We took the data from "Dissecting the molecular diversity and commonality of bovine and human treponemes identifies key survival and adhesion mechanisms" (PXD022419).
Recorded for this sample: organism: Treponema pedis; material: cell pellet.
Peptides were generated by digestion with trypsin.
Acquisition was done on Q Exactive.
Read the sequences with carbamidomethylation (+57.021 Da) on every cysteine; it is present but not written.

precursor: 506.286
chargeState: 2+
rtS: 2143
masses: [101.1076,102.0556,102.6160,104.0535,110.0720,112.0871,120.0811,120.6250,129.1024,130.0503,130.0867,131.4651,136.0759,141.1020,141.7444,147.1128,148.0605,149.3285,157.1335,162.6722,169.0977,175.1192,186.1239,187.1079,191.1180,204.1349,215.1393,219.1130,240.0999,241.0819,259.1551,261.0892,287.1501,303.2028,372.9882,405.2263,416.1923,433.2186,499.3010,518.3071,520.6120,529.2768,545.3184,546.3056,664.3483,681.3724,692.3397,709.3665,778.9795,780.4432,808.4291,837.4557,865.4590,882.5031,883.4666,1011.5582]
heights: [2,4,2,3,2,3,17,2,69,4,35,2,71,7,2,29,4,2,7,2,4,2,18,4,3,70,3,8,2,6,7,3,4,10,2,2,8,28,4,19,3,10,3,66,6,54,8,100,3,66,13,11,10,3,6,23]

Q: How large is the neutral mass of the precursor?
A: Neutral mass = 2 × (m/z − 1.00728) = 1010.557 Da.

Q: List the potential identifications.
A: RFELYVGK - secure

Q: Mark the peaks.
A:
  147.1128 y1
  204.1349 y2
  303.2028 y3
  433.2186 b3
  546.3056 b4
  709.3665 b5
  808.4291 b6
  865.4590 b7
  129.1024 y1-18
  130.0867 y1-17
  186.1239 y2-18
  187.1079 y2-17
  837.4557 y7-18
  287.1501 b2-17
  416.1923 b3-17
  529.2768 b4-17
  692.3397 b5-17
  405.2263 a3
  518.3071 a4
  681.3724 a5
  780.4432 a6
  1011.5582 precursor
  101.1076 imm(K)
  102.0556 imm(E)
  112.0871 imm(R-17)
  120.0811 imm(F)
  136.0759 imm(Y)